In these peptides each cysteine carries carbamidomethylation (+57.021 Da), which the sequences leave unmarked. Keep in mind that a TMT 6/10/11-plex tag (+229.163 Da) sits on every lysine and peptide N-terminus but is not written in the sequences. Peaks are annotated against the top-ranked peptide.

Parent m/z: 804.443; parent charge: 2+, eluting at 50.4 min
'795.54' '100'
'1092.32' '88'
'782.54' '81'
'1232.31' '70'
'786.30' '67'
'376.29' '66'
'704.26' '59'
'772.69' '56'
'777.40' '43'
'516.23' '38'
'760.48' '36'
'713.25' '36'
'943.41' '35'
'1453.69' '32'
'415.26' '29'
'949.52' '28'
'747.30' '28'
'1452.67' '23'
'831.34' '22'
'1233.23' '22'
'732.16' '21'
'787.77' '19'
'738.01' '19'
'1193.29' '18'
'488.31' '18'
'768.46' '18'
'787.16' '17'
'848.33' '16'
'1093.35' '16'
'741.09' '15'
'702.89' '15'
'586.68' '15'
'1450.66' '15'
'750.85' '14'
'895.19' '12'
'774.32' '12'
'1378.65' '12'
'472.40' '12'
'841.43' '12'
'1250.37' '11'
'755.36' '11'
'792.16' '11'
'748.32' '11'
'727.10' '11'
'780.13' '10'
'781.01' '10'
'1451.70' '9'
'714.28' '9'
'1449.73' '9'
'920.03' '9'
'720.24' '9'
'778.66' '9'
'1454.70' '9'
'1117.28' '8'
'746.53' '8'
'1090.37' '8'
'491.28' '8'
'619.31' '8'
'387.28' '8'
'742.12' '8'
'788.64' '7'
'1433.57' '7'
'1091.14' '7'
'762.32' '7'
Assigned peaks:
* 376.29 = y1
* 387.28 = a2
* 415.26 = b2
* 488.31 = a3
* 491.28 = y2
* 516.23 = b3
* 619.31 = y3
* 720.24 = y4
* 760.48 = b5
* 777.40 = y5
* 795.54 = precursor-H2O^2
* 831.34 = b6
* 848.33 = y6
* 1092.32 = y8
* 1093.35 = y8 iso1
* 1232.31 = b10
* 1233.23 = b10 iso1
First choice: GQTPFAGTQDK
ID confidence: 0.99
PTMs: only the fixed ones
Cleavages seen: 8 of 10
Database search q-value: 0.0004
From protein: Histone-lysine N-methyltransferase 2D (KMT2D, O14686)
Organism: Homo sapiens
Order not fixed by the main ion series: G1-Q2, P4-F5

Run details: The sample was prepared from Homo sapiens. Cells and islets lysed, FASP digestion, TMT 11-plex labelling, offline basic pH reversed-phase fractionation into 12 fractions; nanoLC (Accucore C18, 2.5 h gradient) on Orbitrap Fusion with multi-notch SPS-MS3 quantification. Recorded for this sample: run type: fraction series; material: hiPSC-derived pancreatic endocrine cells and adult pancreatic islets (mixed in TMT pool); extract: basic pH reversed-phase peptide fraction. Peptides were produced with trypsin as the protease. The fragmentation method was CID, and the measurements were made on Orbitrap Fusion. The fragment scans are low resolution (about ±0.5 m/z).